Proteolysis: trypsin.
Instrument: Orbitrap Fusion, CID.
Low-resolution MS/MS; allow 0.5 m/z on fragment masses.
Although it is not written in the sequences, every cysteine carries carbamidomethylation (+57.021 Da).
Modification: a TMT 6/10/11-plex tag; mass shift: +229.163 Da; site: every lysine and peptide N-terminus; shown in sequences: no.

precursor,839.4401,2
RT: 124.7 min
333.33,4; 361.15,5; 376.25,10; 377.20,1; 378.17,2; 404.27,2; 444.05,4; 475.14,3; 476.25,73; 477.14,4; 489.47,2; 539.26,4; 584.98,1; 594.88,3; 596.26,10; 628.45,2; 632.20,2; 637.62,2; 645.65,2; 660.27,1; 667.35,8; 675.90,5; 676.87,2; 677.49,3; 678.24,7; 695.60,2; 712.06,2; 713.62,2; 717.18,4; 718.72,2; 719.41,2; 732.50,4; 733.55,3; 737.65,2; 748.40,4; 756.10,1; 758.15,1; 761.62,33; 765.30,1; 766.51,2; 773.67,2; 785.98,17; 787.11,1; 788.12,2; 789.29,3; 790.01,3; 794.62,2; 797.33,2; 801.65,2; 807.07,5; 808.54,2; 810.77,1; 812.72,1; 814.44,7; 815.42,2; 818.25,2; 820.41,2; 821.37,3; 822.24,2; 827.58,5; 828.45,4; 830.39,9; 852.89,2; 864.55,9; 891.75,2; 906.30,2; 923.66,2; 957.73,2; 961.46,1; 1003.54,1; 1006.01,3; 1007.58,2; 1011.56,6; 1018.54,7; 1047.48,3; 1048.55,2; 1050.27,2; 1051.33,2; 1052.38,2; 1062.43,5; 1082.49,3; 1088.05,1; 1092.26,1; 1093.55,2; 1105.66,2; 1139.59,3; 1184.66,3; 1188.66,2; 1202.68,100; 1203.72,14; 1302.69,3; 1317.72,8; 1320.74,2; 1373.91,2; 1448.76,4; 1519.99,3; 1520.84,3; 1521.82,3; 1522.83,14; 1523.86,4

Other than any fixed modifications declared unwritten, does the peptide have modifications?
No, there is none to report.

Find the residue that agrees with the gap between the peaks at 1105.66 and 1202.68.
Gap 97.02: proline (P), residue mass 97.05.

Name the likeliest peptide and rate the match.
MDPSGFFAGYK
Estimated probability: 99%

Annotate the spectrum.
ion	m/z
a(1)	333.33
b(1)	361.15
y(1)	376.25
y(1) isotope	377.20
b(2)	476.25
b(2) isotope	477.14
y(2)	539.26
y(3)	596.26
y(4)	667.35
b(5)	717.18
y(5)	814.44
y(5) isotope	815.42
p-H2O++	830.39
b(6)	864.55
b(7)	1011.56
y(7)	1018.54
b(8)	1082.49
y(8)	1105.66
b(9)	1139.59
y(9)-H2O	1184.66
y(9)	1202.68
y(9) isotope	1203.72
b(10)	1302.69
y(10)	1317.72

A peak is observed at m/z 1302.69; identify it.
Assignment for m/z 1302.69: b(10), i.e. the first 10 residues (MDPSGFFAGY), charge 1+.

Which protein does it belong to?
Proteasome subunit alpha type-6-B (PAPYR_4888, A0ABQ8UIP3), residues 1825 to 1835.

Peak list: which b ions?
b1, b2, b5, b6, b7, b8, b9 and b10.

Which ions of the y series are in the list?
y1, y2, y3, y4, y5, y7, y8, y9 and y10.